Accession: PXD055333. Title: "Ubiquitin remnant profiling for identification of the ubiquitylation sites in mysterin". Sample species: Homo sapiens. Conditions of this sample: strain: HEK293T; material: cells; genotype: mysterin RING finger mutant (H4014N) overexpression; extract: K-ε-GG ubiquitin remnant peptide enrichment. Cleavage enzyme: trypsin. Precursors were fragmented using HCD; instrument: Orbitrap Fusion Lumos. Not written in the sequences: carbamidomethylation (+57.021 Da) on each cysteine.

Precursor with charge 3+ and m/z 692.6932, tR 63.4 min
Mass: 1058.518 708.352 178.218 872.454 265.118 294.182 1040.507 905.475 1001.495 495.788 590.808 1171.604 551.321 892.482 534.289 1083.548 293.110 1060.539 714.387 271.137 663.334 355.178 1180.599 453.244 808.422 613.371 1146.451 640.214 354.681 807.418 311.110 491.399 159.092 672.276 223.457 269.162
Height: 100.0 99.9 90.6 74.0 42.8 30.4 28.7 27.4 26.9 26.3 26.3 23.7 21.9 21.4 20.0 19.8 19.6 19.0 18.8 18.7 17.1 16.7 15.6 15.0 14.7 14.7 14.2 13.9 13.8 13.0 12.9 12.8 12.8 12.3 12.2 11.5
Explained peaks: 265.12 = a(2); 293.11 = b(2); 294.18 = y(2); 453.24 = b(6)^2; 534.29 = b(4); 551.32 = y(5); 613.37 = int. KLEK[GG]; 663.33 = b(5); 714.39 = y(6); 872.45 = y(8); 892.48 = y(15)^2; 905.48 = b(6); 1001.50 = y(9); 1040.51 = y(10)-H2O; 1058.52 = y(10); 1171.60 = y(11)
Best hit: YEKLEK[GG]IGEGTYGTVFK
Match probability: 98%
PTMs: a diglycine remnant of ubiquitin on K6
Monoisotopic mass: 2075.0575 Da
Mass error: +0.1 ppm
Explained intensity: 51%
Bond coverage: 10 of 16
Organism: Homo sapiens
Measured neutral mass: 2075.058 Da
Order taken from the database: Y1-E2, K3-L4, G10-T11, G13-V15, F16-K17